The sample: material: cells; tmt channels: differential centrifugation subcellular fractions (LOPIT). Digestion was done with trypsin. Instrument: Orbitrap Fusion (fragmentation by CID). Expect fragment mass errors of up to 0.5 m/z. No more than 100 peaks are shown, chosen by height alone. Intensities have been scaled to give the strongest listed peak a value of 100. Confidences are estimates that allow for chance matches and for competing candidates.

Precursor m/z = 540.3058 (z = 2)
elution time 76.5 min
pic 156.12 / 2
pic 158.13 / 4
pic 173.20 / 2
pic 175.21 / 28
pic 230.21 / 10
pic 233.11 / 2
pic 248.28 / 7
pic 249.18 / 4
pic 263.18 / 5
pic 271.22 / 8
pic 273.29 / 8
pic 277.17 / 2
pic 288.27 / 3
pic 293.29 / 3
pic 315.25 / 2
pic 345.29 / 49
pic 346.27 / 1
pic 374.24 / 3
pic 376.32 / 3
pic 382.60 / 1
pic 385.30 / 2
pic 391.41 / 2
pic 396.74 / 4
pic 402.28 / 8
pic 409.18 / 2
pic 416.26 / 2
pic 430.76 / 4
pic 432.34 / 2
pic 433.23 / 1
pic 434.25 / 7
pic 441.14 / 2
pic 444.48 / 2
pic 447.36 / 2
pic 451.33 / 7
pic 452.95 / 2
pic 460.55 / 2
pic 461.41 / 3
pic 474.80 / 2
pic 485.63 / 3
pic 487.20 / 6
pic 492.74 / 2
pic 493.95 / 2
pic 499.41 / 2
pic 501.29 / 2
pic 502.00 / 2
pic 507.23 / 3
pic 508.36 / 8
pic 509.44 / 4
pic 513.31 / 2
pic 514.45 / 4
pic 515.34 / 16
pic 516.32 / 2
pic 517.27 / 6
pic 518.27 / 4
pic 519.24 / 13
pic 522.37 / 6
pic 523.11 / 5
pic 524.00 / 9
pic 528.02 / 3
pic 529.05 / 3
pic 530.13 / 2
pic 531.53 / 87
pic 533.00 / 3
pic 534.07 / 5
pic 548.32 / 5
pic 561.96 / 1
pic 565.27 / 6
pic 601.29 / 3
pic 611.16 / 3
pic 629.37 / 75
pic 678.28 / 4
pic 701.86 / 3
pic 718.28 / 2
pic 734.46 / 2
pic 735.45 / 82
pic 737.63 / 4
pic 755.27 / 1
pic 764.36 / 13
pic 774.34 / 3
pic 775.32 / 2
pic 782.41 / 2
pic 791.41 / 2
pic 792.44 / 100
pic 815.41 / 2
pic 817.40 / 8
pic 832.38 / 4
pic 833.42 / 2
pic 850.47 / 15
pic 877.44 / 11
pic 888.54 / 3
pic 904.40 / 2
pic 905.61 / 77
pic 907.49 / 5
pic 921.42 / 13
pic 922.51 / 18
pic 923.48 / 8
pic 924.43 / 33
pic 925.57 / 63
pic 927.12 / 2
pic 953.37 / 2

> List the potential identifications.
{"[TMT6plex]-DGLNYLR": "99%"}

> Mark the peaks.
[(158.13, "y1-NH3"), (175.21, "y1"), (271.22, "y2-NH3"), (288.27, "y2"), (345.29, "b1"), (374.24, "a2"), (402.28, "b2"), (434.25, "y3-NH3"), (451.33, "y3"), (515.34, "b3"), (516.32, "b3 iso1"), (531.53, "p-H2O^2"), (548.32, "y4-NH3"), (565.27, "y4"), (629.37, "b4"), (735.45, "y6"), (774.34, "b5-H2O"), (792.44, "b5"), (888.54, "b6-NH3"), (905.61, "b6")]

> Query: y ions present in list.
y1, y2, y3, y4 and y6.